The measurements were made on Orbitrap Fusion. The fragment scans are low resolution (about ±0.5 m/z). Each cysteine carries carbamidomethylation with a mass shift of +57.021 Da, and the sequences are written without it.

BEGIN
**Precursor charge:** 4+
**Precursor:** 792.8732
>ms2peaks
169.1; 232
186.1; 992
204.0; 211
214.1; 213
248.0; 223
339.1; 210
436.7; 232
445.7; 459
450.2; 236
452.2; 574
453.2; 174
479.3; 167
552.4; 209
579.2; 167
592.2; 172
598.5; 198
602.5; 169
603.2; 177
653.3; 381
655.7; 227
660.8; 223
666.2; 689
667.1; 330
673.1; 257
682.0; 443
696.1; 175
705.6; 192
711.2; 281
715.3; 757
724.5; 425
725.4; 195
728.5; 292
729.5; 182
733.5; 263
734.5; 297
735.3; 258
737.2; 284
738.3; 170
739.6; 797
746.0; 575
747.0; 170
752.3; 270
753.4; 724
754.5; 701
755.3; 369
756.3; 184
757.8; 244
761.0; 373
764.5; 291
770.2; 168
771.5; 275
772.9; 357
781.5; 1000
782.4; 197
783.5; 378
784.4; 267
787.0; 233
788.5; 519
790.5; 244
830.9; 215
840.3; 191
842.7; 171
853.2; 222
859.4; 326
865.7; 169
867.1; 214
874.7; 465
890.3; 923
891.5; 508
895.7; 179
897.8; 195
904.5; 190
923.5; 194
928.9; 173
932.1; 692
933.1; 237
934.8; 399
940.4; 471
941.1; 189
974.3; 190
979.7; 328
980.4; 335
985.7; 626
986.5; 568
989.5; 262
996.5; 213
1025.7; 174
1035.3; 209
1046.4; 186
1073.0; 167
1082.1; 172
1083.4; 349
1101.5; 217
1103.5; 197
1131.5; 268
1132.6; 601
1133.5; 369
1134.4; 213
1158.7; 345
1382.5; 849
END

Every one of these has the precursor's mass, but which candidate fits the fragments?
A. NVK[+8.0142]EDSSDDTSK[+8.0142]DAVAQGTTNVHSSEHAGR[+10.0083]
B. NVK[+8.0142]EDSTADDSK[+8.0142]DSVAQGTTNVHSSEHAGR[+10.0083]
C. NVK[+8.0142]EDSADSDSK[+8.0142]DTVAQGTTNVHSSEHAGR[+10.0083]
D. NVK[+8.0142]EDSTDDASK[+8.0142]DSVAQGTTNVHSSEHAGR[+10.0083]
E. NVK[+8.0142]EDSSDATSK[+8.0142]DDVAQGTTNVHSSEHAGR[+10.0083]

Candidate B. Looking at matched b and y ions, we get 29 for A, 37 for B, 28 for C, 34 for D and 28 for E.

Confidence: 99%
Fragment annotation: 781.5 is y15^2 | 186.1 is a2 | 890.3 is y8 | 753.4 is y7 | 932.1 is y18^2 | 666.2 is y6 | 788.5 is parent-H2O^4 | 891.5 is y8 iso1 | 940.4 is y27^3 or a9 | 874.7 is y17^2 | 445.7 is y8^2 | 682.0 is y13^2 | 772.9 is y22^3 | 1083.4 is b10 | 1158.7 is y22^2 | 667.1 is y6 iso1 | 859.4 is y25^3 | 734.5 is y21^3 | 989.5 is y9 | 735.3 is y7-H2O | 450.2 is y4 | 853.2 is b8 or y25-H2O^3 | 1101.5 is y21^2 | 830.9 is y16^2 or b16-H2O^2 | 214.1 is b2 | 552.4 is y10^2 | 1103.5 is y10 | 840.3 is b16^2 | 696.1 is y20^3 | 479.3 is b4 | 579.2 is y5